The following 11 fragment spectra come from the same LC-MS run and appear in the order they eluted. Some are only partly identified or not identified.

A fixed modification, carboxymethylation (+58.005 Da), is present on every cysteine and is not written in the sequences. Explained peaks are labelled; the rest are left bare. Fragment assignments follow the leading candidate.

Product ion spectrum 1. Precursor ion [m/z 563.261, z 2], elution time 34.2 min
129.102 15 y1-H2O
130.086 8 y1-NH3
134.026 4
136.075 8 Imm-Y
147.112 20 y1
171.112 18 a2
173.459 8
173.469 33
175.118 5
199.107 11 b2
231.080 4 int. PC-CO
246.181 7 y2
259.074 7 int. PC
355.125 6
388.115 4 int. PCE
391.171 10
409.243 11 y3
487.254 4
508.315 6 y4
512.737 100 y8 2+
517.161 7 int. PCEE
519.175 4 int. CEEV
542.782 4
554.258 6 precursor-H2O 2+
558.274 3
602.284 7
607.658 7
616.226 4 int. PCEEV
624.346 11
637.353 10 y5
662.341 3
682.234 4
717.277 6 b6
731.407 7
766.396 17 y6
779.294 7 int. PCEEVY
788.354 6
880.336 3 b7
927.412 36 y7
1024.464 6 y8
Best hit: TPCEEVYVK, 99%
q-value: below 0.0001
Observed mass: 1124.507 Da

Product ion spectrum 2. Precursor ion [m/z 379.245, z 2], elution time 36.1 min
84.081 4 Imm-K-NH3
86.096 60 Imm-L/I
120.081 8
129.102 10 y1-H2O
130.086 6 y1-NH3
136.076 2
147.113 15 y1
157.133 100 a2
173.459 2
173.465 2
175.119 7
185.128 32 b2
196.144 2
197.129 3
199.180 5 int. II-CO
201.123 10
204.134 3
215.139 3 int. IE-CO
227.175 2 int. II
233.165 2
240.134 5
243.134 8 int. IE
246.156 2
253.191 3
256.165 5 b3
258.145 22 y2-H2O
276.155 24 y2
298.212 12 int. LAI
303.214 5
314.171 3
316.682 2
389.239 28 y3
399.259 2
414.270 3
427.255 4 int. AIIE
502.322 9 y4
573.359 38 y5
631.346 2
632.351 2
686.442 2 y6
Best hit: ALAIIEK, 90%; else ALALLEK, 5%
I/L variants: identical fragment masses.
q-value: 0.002
Observed mass: 756.475 Da

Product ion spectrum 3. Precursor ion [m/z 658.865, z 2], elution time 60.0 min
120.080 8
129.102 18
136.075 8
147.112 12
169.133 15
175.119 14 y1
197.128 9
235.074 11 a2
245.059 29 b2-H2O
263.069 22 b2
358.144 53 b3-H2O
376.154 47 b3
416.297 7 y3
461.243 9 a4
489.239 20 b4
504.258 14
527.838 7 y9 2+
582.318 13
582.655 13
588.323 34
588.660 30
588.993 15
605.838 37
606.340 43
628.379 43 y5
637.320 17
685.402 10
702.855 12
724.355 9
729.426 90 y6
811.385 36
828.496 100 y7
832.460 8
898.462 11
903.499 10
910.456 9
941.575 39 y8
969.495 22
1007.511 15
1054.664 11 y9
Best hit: CTLLVTPDLKR, 99%
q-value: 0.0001
Observed mass: 1315.715 Da

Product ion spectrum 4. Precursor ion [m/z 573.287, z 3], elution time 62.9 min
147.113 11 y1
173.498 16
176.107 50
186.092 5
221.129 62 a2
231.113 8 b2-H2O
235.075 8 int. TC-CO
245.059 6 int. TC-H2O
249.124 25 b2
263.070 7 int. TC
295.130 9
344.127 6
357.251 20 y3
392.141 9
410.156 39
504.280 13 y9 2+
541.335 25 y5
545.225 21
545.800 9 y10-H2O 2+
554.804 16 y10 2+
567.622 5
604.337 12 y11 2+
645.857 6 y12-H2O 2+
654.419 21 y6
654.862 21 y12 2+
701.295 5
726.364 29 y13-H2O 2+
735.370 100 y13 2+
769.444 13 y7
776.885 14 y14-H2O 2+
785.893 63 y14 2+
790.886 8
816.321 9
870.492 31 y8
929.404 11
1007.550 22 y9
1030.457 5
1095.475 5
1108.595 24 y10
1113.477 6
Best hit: FTCTVTHTDLPSPLK, 99%
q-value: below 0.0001
Observed mass: 1716.839 Da

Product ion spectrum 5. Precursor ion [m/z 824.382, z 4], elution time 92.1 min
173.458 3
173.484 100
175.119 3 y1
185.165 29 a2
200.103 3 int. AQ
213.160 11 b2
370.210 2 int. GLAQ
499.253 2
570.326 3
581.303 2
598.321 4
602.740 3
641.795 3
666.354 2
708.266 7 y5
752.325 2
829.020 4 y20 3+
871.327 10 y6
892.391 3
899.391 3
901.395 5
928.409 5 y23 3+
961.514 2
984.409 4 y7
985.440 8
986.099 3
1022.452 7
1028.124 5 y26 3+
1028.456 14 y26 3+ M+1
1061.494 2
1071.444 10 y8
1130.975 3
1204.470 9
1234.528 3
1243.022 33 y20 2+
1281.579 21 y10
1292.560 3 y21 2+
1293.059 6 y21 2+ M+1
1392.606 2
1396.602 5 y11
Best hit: LVEGLAQVPQGHCEEHLDPLSIYCEQDR, 90%
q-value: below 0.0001
Observed mass: 3293.499 Da

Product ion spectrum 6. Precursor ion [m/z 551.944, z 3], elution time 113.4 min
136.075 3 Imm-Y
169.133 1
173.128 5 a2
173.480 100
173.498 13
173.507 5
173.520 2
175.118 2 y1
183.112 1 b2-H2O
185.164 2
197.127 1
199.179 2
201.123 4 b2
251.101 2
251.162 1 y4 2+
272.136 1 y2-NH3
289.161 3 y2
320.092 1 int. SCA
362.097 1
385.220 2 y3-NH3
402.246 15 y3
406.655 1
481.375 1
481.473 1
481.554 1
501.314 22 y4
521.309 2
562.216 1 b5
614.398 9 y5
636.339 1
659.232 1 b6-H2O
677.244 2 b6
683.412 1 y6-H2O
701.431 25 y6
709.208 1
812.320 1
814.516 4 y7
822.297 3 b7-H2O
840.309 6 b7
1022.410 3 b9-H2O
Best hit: LSCAEDYLSLVLNR, 99%
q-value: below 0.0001
Observed mass: 1652.810 Da

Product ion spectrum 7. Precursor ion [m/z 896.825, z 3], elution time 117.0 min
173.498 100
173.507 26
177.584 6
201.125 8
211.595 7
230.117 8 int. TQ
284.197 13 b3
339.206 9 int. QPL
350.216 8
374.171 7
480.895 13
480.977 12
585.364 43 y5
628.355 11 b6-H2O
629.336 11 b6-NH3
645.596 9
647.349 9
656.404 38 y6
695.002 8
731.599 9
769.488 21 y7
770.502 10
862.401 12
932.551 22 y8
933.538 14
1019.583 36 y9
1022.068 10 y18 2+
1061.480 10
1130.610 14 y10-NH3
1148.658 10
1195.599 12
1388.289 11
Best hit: GILFSQPLQITNTQQSYIAPVELK, 90%
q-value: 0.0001
Observed mass: 2687.453 Da

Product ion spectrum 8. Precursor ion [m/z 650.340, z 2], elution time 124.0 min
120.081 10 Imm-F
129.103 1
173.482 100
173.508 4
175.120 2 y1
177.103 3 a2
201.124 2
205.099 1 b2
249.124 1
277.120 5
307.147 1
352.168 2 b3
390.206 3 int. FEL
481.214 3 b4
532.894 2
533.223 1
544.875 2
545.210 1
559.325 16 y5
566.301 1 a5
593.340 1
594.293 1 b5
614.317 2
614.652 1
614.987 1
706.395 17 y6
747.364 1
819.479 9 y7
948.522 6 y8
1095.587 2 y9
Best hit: GFFELFPSLSR, 99%
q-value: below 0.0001
Observed mass: 1298.665 Da

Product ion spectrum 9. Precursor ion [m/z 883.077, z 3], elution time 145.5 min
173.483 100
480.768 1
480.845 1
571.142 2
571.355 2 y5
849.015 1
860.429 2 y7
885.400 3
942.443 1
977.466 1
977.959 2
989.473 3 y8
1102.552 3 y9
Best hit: QWPGDAVEMEMATVLEQCPSIVR, 60%
Observed mass: 2646.209 Da

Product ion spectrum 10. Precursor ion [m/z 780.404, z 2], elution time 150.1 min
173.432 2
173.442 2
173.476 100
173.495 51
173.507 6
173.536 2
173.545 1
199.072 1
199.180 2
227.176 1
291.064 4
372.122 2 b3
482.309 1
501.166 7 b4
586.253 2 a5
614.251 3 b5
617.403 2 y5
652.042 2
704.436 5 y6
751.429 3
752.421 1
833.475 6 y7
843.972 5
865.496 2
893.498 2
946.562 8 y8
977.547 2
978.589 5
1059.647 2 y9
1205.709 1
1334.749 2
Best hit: (-17.03)-QVCEIIESPLFLK, 90%
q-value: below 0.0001
Observed mass: 1558.793 Da

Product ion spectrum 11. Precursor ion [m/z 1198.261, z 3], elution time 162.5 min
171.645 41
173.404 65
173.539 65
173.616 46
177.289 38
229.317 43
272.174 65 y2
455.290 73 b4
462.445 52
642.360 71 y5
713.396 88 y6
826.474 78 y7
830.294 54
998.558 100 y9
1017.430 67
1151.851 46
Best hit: DLILLVNDTAAVAYDPTENECYLTALAEQIPR, 60%
Observed mass: 3591.761 Da

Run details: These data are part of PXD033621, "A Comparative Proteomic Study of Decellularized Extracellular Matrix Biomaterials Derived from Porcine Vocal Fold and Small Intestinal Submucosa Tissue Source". Taxon: Sus scrofa. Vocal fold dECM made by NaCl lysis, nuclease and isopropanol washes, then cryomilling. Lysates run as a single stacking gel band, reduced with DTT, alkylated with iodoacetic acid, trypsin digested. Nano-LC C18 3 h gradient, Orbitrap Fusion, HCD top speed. Sample details: material: vocal fold; treatment: native (not decellularized). Proteins were subjected to digestion with trypsin. These spectra were measured on Orbitrap Fusion.